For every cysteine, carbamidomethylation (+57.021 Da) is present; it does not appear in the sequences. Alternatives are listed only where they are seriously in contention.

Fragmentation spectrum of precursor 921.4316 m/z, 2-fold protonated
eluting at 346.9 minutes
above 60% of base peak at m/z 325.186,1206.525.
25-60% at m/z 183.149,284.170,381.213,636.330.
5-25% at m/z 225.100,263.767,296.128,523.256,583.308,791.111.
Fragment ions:
m/z 325.19: internal-PIN
m/z 1206.53: y(10)
m/z 636.33: b(6)
m/z 284.17: y(2)
m/z 523.26: b(5)
m/z 296.13: b(3)
Rank 1: [Gln->pyro-Glu]-QSPINLDTSEEVFDHK
P(correct): 90%
Chemical formula: C80H120N20O30
Calculated mass: 1840.8479 Da
Mass error: +0.4 ppm
Bonds covered: 4 of 15
From protein: Carbonic anhydrase (TRIADDRAFT_63940, B3RXW0)
Location: 23-38

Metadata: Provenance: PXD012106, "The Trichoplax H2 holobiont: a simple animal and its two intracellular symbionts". Sample origin: Trichoplax sp. H2. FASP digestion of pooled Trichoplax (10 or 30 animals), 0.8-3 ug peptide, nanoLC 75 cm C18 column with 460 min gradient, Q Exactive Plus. For digestion, trypsin was used. The method of fragmentation was HCD.